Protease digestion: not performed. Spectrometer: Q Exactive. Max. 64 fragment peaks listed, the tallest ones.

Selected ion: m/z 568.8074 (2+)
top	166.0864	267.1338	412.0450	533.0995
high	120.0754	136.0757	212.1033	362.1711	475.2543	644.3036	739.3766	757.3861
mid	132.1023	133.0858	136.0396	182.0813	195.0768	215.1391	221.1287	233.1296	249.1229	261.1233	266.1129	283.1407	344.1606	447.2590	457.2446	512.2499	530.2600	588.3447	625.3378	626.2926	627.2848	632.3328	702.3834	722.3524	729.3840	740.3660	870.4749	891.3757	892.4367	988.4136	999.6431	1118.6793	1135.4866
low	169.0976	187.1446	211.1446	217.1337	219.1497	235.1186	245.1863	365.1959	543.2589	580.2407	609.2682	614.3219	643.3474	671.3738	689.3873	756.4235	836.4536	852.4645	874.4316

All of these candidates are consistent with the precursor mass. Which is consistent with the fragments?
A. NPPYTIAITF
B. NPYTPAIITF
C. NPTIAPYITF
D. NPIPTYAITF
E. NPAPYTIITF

Candidate E. b and y ion matches: 5 for A, 6 for B, 5 for C, 6 for D and 8 for E.

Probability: 99%
Explained peaks:
m/z 136.0757: imm. Y
m/z 166.0864: y1
m/z 195.0768: b2-NH3
m/z 212.1033: b2
m/z 249.1229: y2-H2O
m/z 266.1129: b3-NH3
m/z 267.1338: y2
m/z 283.1407: b3
m/z 344.1606: PYT-H2O internal
m/z 362.1711: PYT internal
m/z 475.2543: PYTI internal
m/z 530.2600: PAPYT internal
m/z 543.2589: b5
m/z 626.2926: b6-H2O
m/z 627.2848: b6-NH3
m/z 643.3474: PAPYTI internal
m/z 644.3036: b6
m/z 689.3873: PYTIIT internal
m/z 739.3766: b7-H2O
m/z 740.3660: b7-NH3
m/z 757.3861: b7
m/z 836.4536: y7-H2O
m/z 852.4645: b8-H2O
m/z 870.4749: b8